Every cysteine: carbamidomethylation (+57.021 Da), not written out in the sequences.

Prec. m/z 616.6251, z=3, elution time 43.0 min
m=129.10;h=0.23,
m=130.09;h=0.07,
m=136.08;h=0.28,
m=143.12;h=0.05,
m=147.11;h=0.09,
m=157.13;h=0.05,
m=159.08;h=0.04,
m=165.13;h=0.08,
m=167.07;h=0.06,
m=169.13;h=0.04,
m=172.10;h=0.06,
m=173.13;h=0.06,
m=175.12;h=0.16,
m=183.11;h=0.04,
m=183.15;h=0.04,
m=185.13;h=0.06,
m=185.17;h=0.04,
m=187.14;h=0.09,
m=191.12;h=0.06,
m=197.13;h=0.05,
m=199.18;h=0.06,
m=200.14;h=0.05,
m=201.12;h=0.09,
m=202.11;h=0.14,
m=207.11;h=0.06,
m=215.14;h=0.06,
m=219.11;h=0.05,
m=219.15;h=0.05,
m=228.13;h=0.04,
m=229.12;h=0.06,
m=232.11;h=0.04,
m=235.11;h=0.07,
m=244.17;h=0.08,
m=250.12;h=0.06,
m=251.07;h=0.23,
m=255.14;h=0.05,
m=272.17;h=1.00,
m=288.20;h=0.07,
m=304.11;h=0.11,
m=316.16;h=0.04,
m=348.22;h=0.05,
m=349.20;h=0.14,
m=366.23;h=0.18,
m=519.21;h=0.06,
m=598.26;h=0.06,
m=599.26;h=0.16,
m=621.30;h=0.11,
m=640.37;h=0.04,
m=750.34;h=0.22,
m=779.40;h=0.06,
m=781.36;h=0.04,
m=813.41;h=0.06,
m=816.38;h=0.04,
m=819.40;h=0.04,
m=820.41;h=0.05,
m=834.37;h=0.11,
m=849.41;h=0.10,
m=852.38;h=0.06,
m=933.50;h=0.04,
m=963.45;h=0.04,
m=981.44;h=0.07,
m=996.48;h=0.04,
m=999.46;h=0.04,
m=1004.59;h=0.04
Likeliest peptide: YGTGGTPFAFVEFSDPR
Estimated confidence: 0.90
Other contenders: n/a
Precursor error: +0.5 ppm | Explained intensity: 40% | Backbone bonds with an ion: 7 of 16 | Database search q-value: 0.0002 | Measured neutral mass: 1846.853 Da | Residues whose order the peaks leave open: Y1-F8, F13-D15
Fragment ions:
y1	175.12
y2	272.17
y5	621.30
y6	750.34
y7	849.41
y8	996.48
b8	781.36
b9	852.38
b10	999.46
y2-NH3	255.14
b6-H2O	519.21
b9-H2O	834.37
b10-H2O	981.44
int(PFA)	316.16
Imm-Y	136.08

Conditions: Material from Pocillopora acuta was analysed. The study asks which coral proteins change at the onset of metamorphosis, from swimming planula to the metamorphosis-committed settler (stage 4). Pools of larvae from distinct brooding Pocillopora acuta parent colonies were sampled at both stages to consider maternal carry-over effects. Sample conditions: material: whole larvae (pool of 10); time: planula larva. Digestion was done with trypsin. The fragmentation method was HCD, and the measurements were made on Q Exactive HF.